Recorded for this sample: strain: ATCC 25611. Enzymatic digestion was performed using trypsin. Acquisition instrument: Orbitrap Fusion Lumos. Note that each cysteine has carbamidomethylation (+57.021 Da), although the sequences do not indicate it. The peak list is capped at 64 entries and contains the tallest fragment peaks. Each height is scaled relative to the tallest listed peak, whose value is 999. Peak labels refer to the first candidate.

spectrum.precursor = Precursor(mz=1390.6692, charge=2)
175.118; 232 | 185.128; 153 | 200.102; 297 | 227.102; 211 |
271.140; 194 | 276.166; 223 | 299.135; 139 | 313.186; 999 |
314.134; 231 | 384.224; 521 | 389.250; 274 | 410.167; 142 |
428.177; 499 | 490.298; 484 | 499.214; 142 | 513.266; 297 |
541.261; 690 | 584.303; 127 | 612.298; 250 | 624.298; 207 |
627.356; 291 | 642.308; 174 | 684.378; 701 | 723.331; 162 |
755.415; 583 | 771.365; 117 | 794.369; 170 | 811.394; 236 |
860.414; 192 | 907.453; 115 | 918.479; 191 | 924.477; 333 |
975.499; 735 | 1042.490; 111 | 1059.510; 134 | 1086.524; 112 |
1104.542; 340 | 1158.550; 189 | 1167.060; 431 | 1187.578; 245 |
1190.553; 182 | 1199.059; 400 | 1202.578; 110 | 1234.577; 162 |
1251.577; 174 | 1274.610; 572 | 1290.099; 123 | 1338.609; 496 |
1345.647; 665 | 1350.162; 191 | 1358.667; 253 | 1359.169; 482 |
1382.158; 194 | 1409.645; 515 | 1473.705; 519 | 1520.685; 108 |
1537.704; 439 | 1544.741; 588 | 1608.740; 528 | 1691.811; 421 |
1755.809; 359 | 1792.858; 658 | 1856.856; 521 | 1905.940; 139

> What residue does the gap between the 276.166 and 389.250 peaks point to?
That is a gap of 113.084, so it matches leucine or isoleucine (L/I) (residue mass 113.084).

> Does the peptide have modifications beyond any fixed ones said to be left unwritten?
Yes, oxidation on M16.

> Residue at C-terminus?
Arginine [R].

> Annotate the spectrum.
313.186 b_3; 975.499 y_9; 684.378 y_6; 541.261 PESNI internal; 1345.647 y_13-CH4SO; 1792.858 y_17-CH4SO; 1544.741 y_15-CH4SO; 755.415 y_7; 1274.610 y_12-CH4SO; 1608.740 y_15; 384.224 b_4; 1856.856 y_17; 1473.705 y_14-CH4SO; 1409.645 y_13; 428.177 PESN internal; 1338.609 y_12; 490.298 y_4; 1359.169 precursor-CH4SO++ M+1; 1537.704 y_14; 1167.060 y_22-CH4SO++; 1691.811 y_16-CH4SO; 1199.059 y_22++; 1755.809 y_16; 1104.542 y_10; 924.477 b_9; 200.102 AQ internal; 627.356 y_5; 389.250 y_3; 1358.667 precursor-CH4SO++; 1187.578 y_11-CH4SO; 811.394 b_8; 175.118 y_1; 314.134 PES internal; 276.166 y_2; 227.102 PE internal; 271.140 AQA internal; 1382.158 precursor-NH3++; 918.479 y_8; 1190.553 y_22-NH3++; 642.308 PESNIT internal; 1251.577 y_11; 794.369 b_8-NH3; 1234.577 y_23++; 185.128 b_2; 1905.940 y_18-CH4SO; 1290.099 y_24-NH3++; 907.453 b_9-NH3; 1086.524 y_10-H2O; 1042.490 y_19++; 1202.578 y_23-CH4SO++; 1520.685 y_14-NH3

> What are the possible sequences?
IAQAPESNITFAQASM(+15.99)EGYAGHTLTR [0.99]